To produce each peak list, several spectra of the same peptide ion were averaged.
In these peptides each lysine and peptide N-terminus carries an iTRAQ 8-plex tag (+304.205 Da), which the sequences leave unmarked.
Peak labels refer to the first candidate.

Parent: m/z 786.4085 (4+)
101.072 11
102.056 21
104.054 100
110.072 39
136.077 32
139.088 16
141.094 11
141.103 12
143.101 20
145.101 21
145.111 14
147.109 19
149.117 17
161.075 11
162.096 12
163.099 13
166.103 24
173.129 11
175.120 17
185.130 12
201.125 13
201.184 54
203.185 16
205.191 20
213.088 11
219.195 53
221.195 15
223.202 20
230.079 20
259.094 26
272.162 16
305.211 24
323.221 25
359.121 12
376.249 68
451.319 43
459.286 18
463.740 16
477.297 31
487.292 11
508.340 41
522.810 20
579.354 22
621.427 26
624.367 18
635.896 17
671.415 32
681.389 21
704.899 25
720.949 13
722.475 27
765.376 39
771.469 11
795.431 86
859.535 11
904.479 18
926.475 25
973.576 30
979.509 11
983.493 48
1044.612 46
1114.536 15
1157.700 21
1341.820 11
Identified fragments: 451.319 [y(1) +K], 508.340 [y(2) +G], 621.427 [y(3) +L], 722.475 [y(4) +T], 859.535 [y(5) +H], 973.576 [y(7) +GG], 487.292 [y(7)^2+], 1044.612 [y(8) +A], 522.810 [y(8)^2+], 1157.700 [y(9) +I], 579.354 [y(9)^2+], 635.896 [y(10)^2+ +L], 1341.820 [y(11) +A], 671.415 [y(11)^2+], 720.949 [y(12)^2+ +V], 771.469 [y(13)^2+ +T], 376.249 [b(1) +A], 477.297 [b(2) +T], 624.367 [b(3) +F], 681.389 [b(4) +G], 795.431 [b(5) +N], 926.475 [b(6) +M], 983.493 [b(7) +G], 1114.536 [b(8) +M], 459.286 [b(2)-H2O], 173.129 [int. TV-CO], 185.130 [int. AL], 201.125 [int. TV], 230.079 [int. ND], 259.094 [int. EE], 272.162 [int. TVA], 359.121 [int. NDE], 102.056 [imm. E], 104.054 [imm. M], 110.072 [imm. H], 305.211 [cleaved tag]
First choice: ATFGNMGMNDEETVALIAGGHTLGK 99%
Molecular formula: C121[13C]14H220N36[15N]2O43S2
Theoretical neutral mass: 3141.6048 Da
Share of listed intensity explained: 64%
Protein: Catalase-peroxidase (katG, P13029)
Residues: 247-271
Order not fixed by the main ion series: N9-E12

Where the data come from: The biological material was derived from Escherichia coli. Fragmentation was done with HCD.